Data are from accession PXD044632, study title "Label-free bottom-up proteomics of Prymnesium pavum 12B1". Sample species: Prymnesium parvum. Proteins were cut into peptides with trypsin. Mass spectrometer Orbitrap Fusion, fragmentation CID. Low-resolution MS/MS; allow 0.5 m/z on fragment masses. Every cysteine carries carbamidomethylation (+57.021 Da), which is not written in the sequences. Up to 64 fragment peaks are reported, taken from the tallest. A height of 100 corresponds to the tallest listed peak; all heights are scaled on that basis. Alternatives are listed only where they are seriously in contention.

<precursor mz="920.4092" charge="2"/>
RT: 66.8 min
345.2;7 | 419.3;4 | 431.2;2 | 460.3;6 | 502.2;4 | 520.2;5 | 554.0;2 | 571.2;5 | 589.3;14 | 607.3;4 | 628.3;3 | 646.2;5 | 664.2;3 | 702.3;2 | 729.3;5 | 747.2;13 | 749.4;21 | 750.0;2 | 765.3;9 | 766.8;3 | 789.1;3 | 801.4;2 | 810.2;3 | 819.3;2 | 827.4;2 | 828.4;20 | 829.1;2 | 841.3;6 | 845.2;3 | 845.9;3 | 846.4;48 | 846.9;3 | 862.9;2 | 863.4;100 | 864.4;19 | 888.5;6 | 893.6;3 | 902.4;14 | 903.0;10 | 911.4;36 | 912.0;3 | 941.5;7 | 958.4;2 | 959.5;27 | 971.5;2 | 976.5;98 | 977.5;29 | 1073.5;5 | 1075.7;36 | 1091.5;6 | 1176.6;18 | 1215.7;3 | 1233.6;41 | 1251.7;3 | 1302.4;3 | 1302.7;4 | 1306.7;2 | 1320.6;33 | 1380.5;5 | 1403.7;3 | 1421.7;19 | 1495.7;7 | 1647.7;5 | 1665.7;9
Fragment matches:
| m/z | ion |
|---|---|
| 345.2 | y3 +GLR |
| 460.3 | y4 +D |
| 749.4 | y6 +CE |
| 863.4 | y7 +N |
| 976.5 | y8 +I |
| 1075.7 | y9 +V |
| 1176.6 | y10 +T |
| 1233.6 | y11 +G |
| 1320.6 | y12 +S |
| 1421.7 | y13 +T |
| 419.3 | b4 |
| 520.2 | b5 +T |
| 607.3 | b6 +S |
| 664.2 | b7 +G |
| 765.3 | b8 +T |
| 864.4 | b9 +V |
| 1091.5 | b11 +IN |
| 1251.7 | b12 +C |
| 1380.5 | b13 +E |
| 1495.7 | b14 +D |
| 1665.7 | b16 +GL |
| 958.4 | y8-H2O |
| 1215.7 | y11-H2O |
| 1302.7 | y12-H2O |
| 1403.7 | y13-H2O |
| 502.2 | b5-H2O |
| 646.2 | b7-H2O |
| 747.2 | b8-H2O |
| 1073.5 | b11-H2O |
| 1647.7 | b16-H2O |
| 589.3 | y5 or b6-H2O |
| 846.4 | b9-H2O or y7-NH3 |
| 959.5 | b10-H2O or y8-NH3 |
| 911.4 | prec-H2O++ |
Assignment: ASMETSGTVINCEDGLR
Confidence: 99%
Modified residues: only the fixed ones
Theoretical neutral mass: 1838.8139 Da
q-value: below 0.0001
Source protein: Protochlorophyllide reductase (AB1Y20_011385, A0AB34IQG2)
Position in protein: 282-298
Residues the ladder does not order: A1-E4, G15-L16